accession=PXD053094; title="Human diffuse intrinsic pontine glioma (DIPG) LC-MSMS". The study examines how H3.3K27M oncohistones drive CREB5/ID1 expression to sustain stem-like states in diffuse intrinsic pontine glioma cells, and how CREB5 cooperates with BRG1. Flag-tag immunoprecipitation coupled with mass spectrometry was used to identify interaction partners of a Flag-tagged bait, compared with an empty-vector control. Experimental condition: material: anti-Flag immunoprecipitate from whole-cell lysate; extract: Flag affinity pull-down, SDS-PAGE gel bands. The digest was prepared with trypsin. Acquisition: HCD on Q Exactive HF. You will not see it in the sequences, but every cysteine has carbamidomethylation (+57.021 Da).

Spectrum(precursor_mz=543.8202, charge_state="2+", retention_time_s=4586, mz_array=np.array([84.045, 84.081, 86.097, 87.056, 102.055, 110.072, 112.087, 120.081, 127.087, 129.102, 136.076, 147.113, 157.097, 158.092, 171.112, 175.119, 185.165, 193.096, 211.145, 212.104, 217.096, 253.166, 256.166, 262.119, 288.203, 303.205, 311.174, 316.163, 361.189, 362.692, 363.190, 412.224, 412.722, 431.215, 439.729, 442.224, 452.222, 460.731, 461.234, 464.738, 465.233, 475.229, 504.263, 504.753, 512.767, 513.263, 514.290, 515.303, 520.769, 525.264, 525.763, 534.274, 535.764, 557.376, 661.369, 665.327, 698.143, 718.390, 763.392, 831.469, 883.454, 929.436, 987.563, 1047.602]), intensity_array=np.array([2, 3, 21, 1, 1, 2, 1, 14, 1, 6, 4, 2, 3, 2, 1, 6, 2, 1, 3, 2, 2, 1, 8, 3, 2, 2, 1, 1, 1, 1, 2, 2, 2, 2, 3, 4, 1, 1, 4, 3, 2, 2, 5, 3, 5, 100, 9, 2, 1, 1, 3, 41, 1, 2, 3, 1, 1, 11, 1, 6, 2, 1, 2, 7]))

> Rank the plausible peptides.
VGVIGFPNVGK - confident

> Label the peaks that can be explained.
immonium L/I = 86.097, immonium F = 120.081, y(7) = 718.390, b(3) = 256.166, y(8) = 831.469, a(2) = 129.102, b(2) = 157.097, immonium K-NH3 = 84.081, y(6) = 661.369, y(1) = 147.113, y(10) = 987.563, y(3) = 303.205, int PNV = 311.174, immonium N = 87.056

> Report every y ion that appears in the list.
y1, y3, y6, y7, y8 and y10.